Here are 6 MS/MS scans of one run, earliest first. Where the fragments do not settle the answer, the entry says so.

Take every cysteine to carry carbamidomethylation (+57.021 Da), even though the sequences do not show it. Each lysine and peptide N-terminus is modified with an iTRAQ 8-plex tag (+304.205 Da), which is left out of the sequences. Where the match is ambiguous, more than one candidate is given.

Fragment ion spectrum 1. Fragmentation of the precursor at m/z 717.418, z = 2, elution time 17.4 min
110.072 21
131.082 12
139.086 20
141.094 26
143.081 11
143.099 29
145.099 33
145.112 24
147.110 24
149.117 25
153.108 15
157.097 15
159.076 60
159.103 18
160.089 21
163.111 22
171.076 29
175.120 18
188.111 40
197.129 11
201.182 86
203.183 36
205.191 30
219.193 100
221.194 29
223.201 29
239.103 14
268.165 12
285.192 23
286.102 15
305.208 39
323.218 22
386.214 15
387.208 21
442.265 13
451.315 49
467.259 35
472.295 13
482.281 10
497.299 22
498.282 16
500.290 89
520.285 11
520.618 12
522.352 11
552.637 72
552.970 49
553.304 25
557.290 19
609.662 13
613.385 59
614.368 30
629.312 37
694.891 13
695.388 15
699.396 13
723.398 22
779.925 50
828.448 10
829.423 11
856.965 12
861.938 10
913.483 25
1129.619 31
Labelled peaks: -
What it could be: unknown
Observed mass: 1432.821 Da

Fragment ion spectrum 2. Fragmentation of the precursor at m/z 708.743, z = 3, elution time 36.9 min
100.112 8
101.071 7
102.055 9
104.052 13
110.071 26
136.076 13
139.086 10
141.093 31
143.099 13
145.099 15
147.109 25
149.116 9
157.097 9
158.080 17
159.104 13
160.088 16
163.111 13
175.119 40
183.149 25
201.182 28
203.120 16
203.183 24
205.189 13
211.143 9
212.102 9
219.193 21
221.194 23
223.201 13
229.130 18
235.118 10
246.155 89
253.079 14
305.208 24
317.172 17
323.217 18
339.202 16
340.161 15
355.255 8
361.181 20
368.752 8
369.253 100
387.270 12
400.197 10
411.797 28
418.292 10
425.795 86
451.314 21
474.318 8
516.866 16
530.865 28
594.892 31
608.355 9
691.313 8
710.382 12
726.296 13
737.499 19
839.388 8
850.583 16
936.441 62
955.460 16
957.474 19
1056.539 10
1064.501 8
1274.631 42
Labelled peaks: imm. Q = 101.071; imm. Y = 136.076; y1+ = 175.119; int IP-CO = 183.149; int IP = 211.143; y2-NH3+ = 229.130; y2+ = 246.155; cleaved tag = 305.208; int PIQ = 339.202; y3+ = 361.181; b1++ = 369.253; b2++ = 425.795; b3++ = 474.318; b4++ = 530.865; b5++ = 594.892; y6+ = 726.296; b1+ = 737.499; y7+ = 839.388; b2+ = 850.583; y8+ = 936.441; y9+ = 1064.501; y11+ = 1274.631
What it could be:
* KIPIQPISYDDAR (prob. 0.99)
Formula: C82[13C]14H158N24[15N]2O27
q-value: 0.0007
Organism: Penaeus vannamei
Observed mass: 2123.207 Da

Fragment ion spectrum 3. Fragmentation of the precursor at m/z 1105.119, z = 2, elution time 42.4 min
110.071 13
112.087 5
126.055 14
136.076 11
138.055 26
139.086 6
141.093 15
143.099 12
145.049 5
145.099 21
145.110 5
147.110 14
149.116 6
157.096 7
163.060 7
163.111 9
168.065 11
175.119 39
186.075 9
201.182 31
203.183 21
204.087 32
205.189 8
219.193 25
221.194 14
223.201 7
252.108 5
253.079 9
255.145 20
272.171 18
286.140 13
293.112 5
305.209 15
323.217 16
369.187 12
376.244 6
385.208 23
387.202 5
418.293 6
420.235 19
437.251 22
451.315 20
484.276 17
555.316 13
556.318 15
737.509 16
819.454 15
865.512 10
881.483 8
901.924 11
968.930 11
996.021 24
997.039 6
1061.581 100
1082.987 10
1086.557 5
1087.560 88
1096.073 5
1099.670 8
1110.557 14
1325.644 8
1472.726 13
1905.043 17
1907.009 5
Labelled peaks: imm. R-NH3 = 112.087; imm. Y = 136.076; y1+ = 175.119; y3+ = 437.251; b1+ = 737.509; b4+ = 1099.670; y9+ = 1110.557; y11+ = 1325.644; y12+ = 1472.726
What it could be:
* KFSQPLSFNDYVR (prob. 0.70)
* anything else (prob. 0.30)
Observed mass: 2208.223 Da

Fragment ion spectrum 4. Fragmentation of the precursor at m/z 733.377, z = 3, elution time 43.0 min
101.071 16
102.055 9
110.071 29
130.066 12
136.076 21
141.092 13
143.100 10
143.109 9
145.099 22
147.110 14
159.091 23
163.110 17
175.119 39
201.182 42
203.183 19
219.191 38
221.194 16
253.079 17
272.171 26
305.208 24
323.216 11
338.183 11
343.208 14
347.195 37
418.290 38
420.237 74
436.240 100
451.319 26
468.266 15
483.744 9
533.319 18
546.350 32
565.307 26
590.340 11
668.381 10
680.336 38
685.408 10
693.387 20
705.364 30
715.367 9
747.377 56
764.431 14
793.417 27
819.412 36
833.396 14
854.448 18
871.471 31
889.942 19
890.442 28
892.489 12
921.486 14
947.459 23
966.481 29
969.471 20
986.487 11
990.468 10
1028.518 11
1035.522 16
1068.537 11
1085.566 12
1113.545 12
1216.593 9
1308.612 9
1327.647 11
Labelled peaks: imm. E = 102.055; y1+ = 175.119; y2+ = 272.171; y6++ = 343.208; b1+ = 420.237; y8++ = 436.240; y4-NH3+ = 468.266; b2+ = 533.319; b3+ = 590.340; y6-NH3+ = 668.381; y6+ = 685.408; b4+ = 705.364; y13++ = 747.377; b5+ = 819.412; y15++ = 833.396; y8-NH3+ = 854.448; y8+ = 871.471; y16++ = 889.942; y16++ 13C = 890.442; b6+ = 966.481; y9-NH3+ = 969.471; y9+ = 986.487; y10-NH3+ = 1068.537; y10+ = 1085.566; b7+ = 1113.545; b9+ = 1327.647
What it could be:
* DIGN[Deamidated]NFFVDGESIGRPR (prob. 0.99)
Formula: C89[13C]7H148N27[15N]O31
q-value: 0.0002
Organism: Penaeus vannamei
Observed mass: 2197.109 Da

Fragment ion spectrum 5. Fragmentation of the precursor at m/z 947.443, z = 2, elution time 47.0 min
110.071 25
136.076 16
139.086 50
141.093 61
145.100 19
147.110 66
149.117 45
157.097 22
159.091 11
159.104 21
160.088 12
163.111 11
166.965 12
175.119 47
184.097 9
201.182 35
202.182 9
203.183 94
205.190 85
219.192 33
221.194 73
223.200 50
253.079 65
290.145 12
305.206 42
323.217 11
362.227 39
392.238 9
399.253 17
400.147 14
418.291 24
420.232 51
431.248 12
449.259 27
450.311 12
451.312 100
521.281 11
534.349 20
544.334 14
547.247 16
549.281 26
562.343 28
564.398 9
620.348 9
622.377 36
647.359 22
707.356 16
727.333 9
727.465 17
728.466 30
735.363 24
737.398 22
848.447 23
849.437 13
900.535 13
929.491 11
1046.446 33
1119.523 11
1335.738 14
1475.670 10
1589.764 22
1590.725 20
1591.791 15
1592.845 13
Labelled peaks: imm. W = 159.091; y1+ = 175.119; y2+ = 290.145; a1+ = 392.238; b1+ = 420.232; a2+ = 521.281; y5+ = 547.247; b2+ = 549.281; a3+ = 707.356; b3+ = 735.363; b4+ = 848.447; y9+ = 1046.446
What it could be:
* DEWLPSWQ[Deamidated]AGEDR (prob. 0.95)
Formula: C77[13C]7H120N21[15N]O28
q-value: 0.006
Observed mass: 1892.871 Da

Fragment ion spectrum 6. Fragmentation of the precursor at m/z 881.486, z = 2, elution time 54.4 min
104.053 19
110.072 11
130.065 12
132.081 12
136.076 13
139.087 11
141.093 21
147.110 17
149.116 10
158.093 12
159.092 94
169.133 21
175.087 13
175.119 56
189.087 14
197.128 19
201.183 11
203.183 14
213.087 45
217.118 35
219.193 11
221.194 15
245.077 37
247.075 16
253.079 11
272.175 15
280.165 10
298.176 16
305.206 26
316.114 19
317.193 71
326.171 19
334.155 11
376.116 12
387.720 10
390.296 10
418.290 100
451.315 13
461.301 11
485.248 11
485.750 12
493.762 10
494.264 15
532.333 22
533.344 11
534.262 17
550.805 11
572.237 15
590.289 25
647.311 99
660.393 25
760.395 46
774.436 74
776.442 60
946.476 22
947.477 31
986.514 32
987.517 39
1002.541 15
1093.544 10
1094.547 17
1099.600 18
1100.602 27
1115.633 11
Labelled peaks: imm. M = 104.053; b2+ = 461.301; y5+ = 534.262; b5+ = 776.442; y9+ = 986.514; y9+ 13C = 987.517; b7+ = 1002.541; b8+ = 1115.633
What it could be:
* GVISDPELLPVTSM (prob. 0.40)
* anything else (prob. 0.60)
Observed mass: 1760.957 Da

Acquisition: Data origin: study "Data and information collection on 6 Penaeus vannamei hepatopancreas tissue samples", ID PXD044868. Species of origin: Penaeus vannamei. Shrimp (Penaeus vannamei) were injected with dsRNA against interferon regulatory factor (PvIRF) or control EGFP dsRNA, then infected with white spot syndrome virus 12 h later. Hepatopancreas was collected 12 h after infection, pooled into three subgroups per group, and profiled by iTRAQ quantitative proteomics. The sample: material: hepatopancreas; treatment: white spot syndrome virus infection; time: 12 h post infection. Proteins were cut into peptides with trypsin. The data come from Q Exactive HF.